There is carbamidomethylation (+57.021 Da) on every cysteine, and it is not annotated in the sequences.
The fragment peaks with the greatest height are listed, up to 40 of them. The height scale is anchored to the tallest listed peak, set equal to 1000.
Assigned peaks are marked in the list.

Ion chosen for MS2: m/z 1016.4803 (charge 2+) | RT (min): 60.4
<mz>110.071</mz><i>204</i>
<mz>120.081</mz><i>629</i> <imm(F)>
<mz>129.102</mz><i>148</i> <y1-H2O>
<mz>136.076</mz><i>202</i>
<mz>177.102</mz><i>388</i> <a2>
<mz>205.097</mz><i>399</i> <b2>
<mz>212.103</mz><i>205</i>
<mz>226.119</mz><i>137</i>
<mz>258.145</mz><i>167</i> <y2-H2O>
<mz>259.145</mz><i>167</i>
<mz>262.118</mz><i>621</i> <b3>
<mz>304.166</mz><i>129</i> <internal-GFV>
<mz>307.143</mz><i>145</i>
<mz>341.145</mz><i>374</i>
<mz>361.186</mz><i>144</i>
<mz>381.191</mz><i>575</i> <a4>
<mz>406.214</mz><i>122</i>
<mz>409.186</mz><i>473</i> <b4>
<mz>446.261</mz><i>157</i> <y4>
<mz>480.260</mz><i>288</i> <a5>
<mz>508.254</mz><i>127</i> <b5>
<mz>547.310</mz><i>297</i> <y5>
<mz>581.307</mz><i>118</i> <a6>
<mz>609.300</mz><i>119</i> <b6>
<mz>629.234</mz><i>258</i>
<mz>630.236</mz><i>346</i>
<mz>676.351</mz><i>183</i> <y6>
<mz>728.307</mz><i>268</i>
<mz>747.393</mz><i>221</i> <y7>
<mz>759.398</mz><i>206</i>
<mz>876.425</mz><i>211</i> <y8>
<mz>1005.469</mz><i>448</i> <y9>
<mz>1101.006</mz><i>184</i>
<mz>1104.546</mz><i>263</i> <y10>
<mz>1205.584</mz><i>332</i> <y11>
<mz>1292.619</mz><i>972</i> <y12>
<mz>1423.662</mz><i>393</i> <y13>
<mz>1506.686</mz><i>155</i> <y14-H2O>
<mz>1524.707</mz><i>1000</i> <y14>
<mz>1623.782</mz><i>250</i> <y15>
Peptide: GFGFVTMSTVEEAETAVEK
Estimated confidence: confident, 99%
Molecular formula: C89H138N20O32S
Monoisotopic mass: 2030.9507 Da
Matched intensity: 75%
Cleavages seen: 14 of 18
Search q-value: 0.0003
Measured neutral mass: 2030.946 Da
Residues whose order the peaks leave open: G1-F2, A16-K19

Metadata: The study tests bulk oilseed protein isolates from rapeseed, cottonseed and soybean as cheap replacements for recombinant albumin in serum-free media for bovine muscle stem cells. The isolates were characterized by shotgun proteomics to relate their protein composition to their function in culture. The protein sample was treated with trypsin for digestion. Acquisition details: instrument Orbitrap Exploris 480, fragmentation HCD.